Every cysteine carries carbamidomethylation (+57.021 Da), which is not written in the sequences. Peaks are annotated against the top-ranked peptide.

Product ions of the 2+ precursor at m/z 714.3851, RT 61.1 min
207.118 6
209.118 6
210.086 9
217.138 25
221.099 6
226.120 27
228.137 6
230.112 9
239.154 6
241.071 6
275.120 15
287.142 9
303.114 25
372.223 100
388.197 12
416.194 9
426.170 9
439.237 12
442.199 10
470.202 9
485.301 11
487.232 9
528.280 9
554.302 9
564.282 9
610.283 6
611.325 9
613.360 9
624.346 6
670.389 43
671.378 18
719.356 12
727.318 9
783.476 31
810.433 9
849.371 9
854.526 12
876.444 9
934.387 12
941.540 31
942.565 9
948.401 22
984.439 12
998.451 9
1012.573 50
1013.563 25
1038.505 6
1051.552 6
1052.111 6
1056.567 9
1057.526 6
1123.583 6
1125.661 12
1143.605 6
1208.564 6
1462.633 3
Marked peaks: 372.223 = y3; 1012.573 = y10; 670.389 = y6; 783.476 = y7; 941.540 = y9; 226.120 = int. PQ; 303.114 = b3; 275.120 = a3; 1125.661 = y11; 854.526 = y8; 485.301 = y4; 230.112 = int. ASA; 487.232 = b5; 416.194 = b4; 470.202 = b5-NH3; 613.360 = y5; 1056.567 = b11
Candidate: GNMIASALGQIPQK 99%
Modified residues: none
Elemental formula: C61H106N18O19S
Monoisotopic mass: 1426.7602 Da
Explained intensity: 52%
Observed mass: 1426.756 Da

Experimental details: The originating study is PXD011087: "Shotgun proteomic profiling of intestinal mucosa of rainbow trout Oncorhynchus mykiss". Sample organism: Oncorhynchus mykiss. Sample details: material: posterior intestinal mucosa; treatment: mock exposure (sterile tryptic soya broth); time: 3 days post exposure; extract: FASP tryptic digest. The protease used was trypsin. MS used: TripleTOF 5600.